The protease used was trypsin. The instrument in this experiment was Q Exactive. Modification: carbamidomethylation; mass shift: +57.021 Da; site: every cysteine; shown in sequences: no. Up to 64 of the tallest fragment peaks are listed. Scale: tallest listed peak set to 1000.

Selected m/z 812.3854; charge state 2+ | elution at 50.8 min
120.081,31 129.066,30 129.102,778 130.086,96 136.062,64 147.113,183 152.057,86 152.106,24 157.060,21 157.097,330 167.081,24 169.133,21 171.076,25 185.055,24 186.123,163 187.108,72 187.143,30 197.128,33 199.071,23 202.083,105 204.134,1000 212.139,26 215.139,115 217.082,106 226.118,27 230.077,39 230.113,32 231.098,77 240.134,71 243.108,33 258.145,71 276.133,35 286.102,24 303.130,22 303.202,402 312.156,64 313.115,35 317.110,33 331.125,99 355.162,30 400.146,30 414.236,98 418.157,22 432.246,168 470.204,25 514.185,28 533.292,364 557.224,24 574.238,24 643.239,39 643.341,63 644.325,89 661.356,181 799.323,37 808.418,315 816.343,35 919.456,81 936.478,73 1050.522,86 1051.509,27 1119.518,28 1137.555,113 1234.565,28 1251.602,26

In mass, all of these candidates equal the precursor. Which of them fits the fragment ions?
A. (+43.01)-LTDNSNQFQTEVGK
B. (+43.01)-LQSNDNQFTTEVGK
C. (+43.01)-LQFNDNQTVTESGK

The answer is (+43.01)-LTDNSNQFQTEVGK, option A. b and y ions with a match: 14 for A, 6 for B and 3 for C.

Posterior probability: 85%
Peak annotations:
147.113: y1 +K
204.134: y2 +G
303.202: y3 +V
432.246: y4 +E
533.292: y5 +T
661.356: y6 +Q
808.418: y7 +F
936.478: y8 +Q
1050.522: y9 +N
1137.555: y10 +S
1251.602: y11 +N
157.097: b1 +(+43.01)-L
258.145: b2 +T
816.343: b7
130.086: y1-17
186.123: y2-18
187.108: y2-17
414.236: y4-18
643.341: y6-18
644.325: y6-17
919.456: y8-17
1234.565: y11-17
240.134: b2-18
355.162: b3-18
557.224: b5-17
799.323: b7-17
129.102: a1
199.071: internal-TD-18
202.083: internal-NS
217.082: internal-TD
230.077: internal-DN
230.113: internal-QT
231.098: internal-TE
243.108: internal-NQ
276.133: internal-QF
313.115: internal-TDN-18
317.110: internal-DNS
331.125: internal-TDN
418.157: internal-TDNS
120.081: imm. F